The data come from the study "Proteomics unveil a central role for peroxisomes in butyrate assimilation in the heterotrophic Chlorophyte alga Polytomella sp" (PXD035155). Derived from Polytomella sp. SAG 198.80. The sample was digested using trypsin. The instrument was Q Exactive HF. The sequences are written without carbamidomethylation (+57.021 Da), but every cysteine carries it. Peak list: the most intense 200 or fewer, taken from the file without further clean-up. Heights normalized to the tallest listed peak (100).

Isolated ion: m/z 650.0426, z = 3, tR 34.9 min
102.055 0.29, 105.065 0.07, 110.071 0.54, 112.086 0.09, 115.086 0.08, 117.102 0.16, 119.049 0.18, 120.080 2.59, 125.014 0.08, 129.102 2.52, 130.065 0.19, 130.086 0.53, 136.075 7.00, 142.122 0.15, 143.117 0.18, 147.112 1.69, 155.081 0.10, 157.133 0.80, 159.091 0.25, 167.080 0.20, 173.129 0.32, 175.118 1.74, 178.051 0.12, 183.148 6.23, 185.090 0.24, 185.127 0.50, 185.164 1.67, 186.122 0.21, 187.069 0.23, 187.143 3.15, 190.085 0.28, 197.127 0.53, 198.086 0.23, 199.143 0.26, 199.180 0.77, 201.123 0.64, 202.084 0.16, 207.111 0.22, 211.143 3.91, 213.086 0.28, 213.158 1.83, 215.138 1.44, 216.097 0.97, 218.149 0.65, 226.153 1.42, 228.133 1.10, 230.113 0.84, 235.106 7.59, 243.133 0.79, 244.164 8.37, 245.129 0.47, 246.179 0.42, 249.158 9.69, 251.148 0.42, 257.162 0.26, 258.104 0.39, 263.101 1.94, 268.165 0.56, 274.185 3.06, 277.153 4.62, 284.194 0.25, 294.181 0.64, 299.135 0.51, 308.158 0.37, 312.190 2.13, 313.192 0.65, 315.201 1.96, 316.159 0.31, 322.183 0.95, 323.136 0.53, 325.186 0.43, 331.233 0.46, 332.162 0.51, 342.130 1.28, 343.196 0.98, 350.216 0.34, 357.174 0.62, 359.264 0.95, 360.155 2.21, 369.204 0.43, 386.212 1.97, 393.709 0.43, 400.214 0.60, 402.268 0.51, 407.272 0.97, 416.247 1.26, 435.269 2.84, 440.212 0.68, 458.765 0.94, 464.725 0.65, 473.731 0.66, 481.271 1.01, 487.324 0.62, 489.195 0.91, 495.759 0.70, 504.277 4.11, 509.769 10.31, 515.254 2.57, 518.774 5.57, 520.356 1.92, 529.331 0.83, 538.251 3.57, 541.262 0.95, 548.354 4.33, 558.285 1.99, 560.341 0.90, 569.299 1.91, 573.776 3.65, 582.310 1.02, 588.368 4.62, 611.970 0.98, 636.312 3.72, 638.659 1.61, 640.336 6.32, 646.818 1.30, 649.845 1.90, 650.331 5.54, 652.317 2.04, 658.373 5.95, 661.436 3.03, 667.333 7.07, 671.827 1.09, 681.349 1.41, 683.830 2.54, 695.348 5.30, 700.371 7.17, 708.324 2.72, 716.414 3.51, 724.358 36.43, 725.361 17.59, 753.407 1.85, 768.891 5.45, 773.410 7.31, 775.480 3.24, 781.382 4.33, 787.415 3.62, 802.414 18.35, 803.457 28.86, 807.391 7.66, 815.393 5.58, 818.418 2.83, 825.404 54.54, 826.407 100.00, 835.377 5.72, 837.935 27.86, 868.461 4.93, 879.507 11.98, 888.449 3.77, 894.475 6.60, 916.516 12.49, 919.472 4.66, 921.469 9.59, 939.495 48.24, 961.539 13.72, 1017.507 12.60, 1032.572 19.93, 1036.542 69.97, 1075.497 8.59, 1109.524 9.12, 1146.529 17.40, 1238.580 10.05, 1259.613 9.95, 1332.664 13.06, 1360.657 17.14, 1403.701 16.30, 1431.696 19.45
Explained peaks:
- 102.055: E immonium
- 110.071: H immonium
- 129.102: y1-H2O+
- 130.086: y1-NH3+
- 147.112: y1+
- 199.180: a2+
- 244.164: y4++
- 246.179: y2+
- 359.264: y3+
- 407.272: a4+
- 435.269: b4+
- 481.271: b9++
- 487.324: y4+
- 520.356: a5+
- 548.354: b5+
- 588.368: y5+
- 661.436: b6+
- 775.480: b7+
- 803.457: y7+
- 961.539: b9+
- 1032.572: b10+
Suggested sequence: LLAHLLNEGAISQTQLVK
Probability: 90%
Alternative assignments: none found
Matched intensity: 11% | Bond coverage: 12 of 17 | Order not fixed by the main ion series: L1-H4, E8-G9, S12-Q13
Probably mixed in: DFPLTGYTEVR, 2+, precursor 649.33. Ions: y1+ 175.118, b2+ 263.101, y2+ 274.185, b3+ 360.155, y4+ 504.277, y5+ 667.333, y6+ 724.358, y7+ 825.404